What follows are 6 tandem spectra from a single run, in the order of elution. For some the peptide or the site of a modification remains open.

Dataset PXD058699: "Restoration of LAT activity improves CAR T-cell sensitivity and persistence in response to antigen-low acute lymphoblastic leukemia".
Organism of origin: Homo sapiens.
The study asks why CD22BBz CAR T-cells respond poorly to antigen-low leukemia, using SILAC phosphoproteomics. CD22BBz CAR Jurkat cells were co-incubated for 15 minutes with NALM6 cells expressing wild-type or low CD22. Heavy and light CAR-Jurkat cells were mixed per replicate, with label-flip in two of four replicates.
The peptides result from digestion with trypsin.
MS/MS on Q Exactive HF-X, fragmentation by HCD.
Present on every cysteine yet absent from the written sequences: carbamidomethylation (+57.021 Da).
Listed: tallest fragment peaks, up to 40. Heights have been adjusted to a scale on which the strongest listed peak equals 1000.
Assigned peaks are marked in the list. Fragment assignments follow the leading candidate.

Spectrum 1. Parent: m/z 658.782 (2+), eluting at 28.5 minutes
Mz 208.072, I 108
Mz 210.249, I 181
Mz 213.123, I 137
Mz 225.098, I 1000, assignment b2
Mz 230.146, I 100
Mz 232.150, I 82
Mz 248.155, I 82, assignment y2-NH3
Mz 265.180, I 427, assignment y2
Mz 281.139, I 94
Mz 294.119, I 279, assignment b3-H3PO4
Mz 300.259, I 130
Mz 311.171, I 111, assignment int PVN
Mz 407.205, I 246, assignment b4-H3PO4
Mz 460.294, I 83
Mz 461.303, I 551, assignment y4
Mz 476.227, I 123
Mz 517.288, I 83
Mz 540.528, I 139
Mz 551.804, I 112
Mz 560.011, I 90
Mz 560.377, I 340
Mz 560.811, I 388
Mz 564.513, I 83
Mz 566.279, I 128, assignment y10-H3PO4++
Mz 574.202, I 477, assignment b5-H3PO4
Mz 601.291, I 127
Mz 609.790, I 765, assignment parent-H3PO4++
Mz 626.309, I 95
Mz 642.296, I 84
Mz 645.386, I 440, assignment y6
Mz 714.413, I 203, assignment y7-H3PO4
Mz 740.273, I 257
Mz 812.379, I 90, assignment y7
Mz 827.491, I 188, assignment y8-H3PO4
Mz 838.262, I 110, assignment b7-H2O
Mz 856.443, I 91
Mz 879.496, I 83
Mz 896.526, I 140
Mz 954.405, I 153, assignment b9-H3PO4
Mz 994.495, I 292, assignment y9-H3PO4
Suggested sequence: SHS[+79.9663]LS[+79.9663]PSPVNK[+4.0251], 0.99

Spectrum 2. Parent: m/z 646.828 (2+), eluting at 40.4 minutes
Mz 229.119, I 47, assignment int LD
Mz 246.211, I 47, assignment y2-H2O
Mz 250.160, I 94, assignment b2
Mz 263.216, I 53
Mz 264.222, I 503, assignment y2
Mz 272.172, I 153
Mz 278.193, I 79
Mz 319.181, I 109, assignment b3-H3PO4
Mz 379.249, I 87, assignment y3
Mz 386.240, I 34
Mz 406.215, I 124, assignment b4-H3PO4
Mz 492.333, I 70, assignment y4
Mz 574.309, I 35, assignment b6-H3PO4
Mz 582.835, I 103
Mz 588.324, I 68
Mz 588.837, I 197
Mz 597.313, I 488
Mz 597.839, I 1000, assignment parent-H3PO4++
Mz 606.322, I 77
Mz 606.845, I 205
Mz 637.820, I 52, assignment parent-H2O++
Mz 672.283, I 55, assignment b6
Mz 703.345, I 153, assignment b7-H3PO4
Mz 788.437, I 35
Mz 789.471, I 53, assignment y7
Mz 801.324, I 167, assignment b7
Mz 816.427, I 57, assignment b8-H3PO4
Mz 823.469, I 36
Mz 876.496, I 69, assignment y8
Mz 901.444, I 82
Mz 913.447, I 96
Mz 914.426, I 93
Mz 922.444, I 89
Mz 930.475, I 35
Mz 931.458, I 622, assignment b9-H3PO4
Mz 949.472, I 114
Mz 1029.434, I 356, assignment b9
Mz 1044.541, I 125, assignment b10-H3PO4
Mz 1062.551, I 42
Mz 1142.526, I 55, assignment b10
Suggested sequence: R[+6.0201]SS[+79.9663]SPAELDLK[+4.0251], 0.80; alternatively R[+6.0201]SSS[+79.9663]PAELDLK[+4.0251], 0.10; alternatively R[+6.0201]S[+79.9663]SSPAELDLK[+4.0251], 0.05
These differ only in where the modification sits.

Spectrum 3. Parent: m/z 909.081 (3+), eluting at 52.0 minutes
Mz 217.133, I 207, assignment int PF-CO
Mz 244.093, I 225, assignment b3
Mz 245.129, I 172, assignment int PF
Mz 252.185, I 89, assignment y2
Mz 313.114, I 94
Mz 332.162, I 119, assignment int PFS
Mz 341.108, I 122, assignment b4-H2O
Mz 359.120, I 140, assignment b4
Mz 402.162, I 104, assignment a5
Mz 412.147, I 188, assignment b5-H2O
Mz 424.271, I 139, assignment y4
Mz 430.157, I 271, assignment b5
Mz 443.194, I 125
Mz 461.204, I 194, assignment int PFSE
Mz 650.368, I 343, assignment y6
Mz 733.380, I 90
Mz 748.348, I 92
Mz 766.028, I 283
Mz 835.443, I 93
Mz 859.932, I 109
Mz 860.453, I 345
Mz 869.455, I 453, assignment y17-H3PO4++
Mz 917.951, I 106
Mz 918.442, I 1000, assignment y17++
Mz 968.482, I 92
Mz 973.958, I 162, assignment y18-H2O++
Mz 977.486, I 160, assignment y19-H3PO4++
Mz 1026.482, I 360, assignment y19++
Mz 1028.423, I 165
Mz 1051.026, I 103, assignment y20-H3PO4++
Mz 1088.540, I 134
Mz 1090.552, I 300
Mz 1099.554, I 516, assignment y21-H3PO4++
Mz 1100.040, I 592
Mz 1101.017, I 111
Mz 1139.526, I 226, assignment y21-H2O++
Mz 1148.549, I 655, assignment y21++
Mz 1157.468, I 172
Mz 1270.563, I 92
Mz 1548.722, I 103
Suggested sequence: GEGDAPFSEPGTTSTQR[+6.0201]PSS[+79.9663]PETATK[+4.0251], 0.55; alternatively GEGDAPFSEPGTTSTQR[+6.0201]PS[+79.9663]SPETATK[+4.0251], 0.10; alternatively GEGDAPFSEPGTTS[+79.9663]TQR[+6.0201]PSSPETATK[+4.0251], 0.10
These differ only in where the modification sits.

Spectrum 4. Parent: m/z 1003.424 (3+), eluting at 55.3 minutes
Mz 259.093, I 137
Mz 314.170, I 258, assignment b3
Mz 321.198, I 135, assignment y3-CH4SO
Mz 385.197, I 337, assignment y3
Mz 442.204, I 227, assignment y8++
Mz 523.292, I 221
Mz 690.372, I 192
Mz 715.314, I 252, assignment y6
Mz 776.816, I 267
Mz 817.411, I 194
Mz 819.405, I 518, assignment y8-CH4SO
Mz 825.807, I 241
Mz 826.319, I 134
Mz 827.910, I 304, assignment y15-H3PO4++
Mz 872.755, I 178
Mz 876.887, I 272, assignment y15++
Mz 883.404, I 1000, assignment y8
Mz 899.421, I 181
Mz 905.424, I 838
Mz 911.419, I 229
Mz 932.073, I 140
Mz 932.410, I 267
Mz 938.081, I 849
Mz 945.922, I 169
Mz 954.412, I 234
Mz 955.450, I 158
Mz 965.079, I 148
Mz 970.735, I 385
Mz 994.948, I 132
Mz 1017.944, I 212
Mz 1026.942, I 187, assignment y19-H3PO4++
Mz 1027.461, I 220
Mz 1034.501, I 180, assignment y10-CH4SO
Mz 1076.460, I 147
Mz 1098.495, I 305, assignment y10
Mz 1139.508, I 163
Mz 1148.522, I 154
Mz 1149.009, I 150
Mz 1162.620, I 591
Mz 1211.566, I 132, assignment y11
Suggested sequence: ALEEGDGSVSGSS[+79.9663]PR[+6.0201]S[+79.9663]DISQPASQDGM[+15.9949]R[+6.0201], 0.70; alternatively ALEEGDGSVS[+79.9663]GSSPR[+6.0201]S[+79.9663]DISQPASQDGM[+15.9949]R[+6.0201], 0.10; alternatively ALEEGDGSVSGS[+79.9663]SPR[+6.0201]S[+79.9663]DISQPASQDGM[+15.9949]R[+6.0201], 0.05
These differ only in where the modification sits.

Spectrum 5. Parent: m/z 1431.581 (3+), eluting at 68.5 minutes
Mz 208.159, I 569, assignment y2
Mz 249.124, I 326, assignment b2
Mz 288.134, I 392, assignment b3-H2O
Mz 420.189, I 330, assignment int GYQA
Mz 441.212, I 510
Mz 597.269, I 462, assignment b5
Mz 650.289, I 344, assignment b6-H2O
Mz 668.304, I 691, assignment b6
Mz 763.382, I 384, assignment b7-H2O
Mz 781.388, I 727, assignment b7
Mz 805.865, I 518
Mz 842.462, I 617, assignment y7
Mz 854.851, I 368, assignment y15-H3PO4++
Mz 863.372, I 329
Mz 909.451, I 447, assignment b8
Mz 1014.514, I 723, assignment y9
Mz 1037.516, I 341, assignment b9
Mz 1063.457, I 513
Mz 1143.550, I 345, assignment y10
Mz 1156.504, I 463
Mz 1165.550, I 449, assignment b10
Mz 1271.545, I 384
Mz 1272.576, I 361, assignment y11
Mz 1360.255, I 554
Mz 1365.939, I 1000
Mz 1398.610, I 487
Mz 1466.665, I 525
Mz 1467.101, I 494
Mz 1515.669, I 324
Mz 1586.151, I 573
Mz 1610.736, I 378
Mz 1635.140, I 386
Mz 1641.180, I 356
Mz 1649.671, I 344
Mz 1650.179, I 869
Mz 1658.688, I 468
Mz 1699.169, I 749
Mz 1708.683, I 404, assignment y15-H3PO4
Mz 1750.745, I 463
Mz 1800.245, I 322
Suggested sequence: FTGYQAIQQQSSSETEGEGGNTADAS[+79.9663]S[+79.9663]EEEGDR[+6.0201]VEEDGK[+4.0251], 0.50

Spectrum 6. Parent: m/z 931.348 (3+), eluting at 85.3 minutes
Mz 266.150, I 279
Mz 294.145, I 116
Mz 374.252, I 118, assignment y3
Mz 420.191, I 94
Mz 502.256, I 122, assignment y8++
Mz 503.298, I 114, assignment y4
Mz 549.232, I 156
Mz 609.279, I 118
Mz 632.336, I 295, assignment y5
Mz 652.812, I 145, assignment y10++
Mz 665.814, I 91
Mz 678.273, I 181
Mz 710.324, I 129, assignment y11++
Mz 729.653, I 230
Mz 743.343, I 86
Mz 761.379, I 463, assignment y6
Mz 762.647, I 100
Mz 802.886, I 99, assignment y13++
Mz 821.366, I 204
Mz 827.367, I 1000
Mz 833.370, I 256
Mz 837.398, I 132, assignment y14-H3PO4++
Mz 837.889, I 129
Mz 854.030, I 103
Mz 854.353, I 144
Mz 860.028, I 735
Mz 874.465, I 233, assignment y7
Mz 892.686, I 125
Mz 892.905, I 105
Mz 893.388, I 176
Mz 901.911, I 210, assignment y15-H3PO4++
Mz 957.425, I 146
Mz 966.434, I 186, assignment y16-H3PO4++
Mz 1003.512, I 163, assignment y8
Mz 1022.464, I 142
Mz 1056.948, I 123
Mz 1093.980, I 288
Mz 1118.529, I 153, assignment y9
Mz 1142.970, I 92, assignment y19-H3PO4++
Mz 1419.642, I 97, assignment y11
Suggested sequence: ES[+79.9663]LGS[+79.9663]EEES[+79.9663]GKDWDELEEEARK, 0.95